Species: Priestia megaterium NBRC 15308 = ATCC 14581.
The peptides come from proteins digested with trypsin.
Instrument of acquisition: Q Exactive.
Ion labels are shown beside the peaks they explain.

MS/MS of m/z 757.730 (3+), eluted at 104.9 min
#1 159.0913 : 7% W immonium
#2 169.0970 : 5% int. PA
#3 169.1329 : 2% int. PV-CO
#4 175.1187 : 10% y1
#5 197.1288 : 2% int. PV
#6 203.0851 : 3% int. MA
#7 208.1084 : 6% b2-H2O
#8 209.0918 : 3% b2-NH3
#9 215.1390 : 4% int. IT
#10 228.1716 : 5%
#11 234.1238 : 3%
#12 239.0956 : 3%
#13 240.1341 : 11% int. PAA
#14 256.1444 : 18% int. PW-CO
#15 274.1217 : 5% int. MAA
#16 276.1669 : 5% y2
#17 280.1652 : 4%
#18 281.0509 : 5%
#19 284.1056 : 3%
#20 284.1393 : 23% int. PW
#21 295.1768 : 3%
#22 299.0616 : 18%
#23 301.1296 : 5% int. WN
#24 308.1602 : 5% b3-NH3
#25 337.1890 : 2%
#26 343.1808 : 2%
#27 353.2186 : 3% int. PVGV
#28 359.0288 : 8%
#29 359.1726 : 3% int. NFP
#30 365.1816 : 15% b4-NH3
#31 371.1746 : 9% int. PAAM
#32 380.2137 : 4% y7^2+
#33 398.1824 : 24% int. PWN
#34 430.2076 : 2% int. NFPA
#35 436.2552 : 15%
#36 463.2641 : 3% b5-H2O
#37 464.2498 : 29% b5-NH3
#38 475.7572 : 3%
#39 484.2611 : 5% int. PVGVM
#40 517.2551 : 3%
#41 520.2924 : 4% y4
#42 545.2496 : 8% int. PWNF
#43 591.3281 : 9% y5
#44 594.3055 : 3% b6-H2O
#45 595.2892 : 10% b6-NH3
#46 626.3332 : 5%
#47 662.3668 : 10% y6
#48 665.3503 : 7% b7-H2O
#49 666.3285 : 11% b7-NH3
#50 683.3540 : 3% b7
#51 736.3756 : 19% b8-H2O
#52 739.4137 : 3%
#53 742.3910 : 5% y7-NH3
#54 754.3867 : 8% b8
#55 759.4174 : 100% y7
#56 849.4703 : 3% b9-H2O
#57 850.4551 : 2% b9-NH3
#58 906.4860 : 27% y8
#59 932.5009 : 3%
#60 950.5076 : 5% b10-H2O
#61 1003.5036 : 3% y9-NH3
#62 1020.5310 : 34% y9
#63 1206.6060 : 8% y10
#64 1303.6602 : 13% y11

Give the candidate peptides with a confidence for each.
QPVGVMAAITPWNFPAAMITR [99%]

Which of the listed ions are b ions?
b7 and b8.

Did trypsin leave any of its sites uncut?
None were missed.

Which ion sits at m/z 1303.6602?
The annotation at m/z 1303.6602 is y11, which stands for the last 11 residues (PWNFPAAMITR), charge 1+.

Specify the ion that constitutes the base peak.
The ion observed at m/z 759.4174 is y7. It represents the last 7 residues (PAAMITR), charge 1+.